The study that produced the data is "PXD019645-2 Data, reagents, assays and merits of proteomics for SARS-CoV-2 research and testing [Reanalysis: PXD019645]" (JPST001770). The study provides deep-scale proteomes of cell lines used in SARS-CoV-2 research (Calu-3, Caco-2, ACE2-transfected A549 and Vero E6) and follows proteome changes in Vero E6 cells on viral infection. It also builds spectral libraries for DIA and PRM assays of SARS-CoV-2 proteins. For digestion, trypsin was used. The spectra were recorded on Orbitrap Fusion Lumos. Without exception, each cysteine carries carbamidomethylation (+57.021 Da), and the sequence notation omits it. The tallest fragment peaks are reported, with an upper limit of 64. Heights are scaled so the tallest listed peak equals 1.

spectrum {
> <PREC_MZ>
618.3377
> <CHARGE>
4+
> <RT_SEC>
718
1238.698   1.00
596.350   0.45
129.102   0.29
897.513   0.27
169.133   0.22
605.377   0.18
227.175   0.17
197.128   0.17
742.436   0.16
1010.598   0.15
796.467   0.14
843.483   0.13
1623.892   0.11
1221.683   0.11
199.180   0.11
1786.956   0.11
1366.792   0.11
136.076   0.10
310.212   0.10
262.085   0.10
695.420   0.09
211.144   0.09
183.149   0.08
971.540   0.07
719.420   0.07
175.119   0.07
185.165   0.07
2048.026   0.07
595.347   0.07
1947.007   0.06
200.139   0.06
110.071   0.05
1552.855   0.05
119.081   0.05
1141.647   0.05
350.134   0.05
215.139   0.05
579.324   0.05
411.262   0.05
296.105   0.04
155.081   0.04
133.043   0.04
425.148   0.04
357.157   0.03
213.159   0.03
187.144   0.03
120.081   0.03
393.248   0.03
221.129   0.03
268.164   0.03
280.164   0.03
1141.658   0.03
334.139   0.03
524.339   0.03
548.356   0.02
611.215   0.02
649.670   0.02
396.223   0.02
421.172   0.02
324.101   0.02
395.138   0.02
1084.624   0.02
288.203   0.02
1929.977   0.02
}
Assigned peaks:
imm H 110.071
imm F 120.081
imm C(cam) 133.043
imm Y 136.076
int. PG 155.081
int. PV-28 169.133
y1 175.119
a2 183.149
int. VI-28 185.165
int. IT-28 187.144
int. PV 197.128
int. II-28 199.180
int. AK 200.139
b2 211.144
int. VI 213.159
int. IT 215.139
int. II 227.175
int. TC 262.085
int. PGL 268.164
y2 288.203
int. CY-28 296.105
b3 310.212
int. CY 324.101
int. YAD 350.134
int. CYA 395.138
int. PGLQ 396.223
int. PVIT 411.262
int. YADA 421.172
int. TCY 425.148
b5 524.339
y4 548.356
y5 605.377
y17^3+ 649.670
y13^2+ 719.420
y6 742.436
y7 843.483
y8 971.540
y9 1084.624
y10 1141.647
y11 1238.698
y12 1366.792
y14 1552.855
y15 1623.892
y16 1786.956
y17-17 1929.977
y18 2048.026
Suggested sequence: LPVITCYADAKPGLQTHGFIIR
Probability correct: 99%
Elemental formula: C113H180N30O30S
Mass error: +0.6 ppm
Observed mass: 2469.322 Da